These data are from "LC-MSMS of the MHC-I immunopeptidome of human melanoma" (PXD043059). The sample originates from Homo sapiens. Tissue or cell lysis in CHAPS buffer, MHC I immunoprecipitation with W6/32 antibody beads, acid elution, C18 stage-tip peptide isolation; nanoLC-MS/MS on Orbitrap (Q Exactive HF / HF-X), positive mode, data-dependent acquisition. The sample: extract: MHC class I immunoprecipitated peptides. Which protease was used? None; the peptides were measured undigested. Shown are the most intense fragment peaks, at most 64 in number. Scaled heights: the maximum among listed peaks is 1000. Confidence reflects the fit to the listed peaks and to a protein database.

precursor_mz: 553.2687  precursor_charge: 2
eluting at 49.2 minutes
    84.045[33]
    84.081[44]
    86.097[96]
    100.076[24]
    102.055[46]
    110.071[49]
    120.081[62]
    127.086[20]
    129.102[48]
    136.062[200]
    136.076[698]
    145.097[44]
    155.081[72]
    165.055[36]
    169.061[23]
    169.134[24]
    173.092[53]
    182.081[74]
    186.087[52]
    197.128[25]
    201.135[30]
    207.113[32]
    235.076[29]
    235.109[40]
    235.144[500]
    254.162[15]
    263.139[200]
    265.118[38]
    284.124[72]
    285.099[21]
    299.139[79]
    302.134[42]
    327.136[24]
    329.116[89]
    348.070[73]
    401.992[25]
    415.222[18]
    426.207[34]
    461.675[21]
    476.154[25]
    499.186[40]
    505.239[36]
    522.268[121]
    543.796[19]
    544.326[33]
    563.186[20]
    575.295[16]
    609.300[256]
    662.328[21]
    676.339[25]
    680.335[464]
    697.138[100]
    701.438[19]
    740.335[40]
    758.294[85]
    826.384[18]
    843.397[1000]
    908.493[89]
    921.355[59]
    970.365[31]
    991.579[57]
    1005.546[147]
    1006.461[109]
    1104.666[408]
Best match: VYYASPRSY, 99%
Modifications: none | Molecular formula: C52H72N12O15 | Error: -1.1 ppm | Matched intensity: 58% | Backbone bonds with an ion: 6 of 8 | From protein: Cyclic AMP-dependent transcription factor ATF-6 alpha (ATF6, P18850) | Taxon: Homo sapiens
Fragment matches: 136.076 immonium Y | 182.081 y1 | 207.113 internal YA-CO | 235.109 internal YA | 235.144 a2 | 254.162 internal PR | 263.139 b2 | 299.139 internal YY-CO | 327.136 internal YY | 426.207 b3 | 505.239 y4-NH3 | 522.268 y4 | 609.300 y5 | 662.328 y6-H2O | 680.335 y6 | 843.397 y7 | 1006.461 y8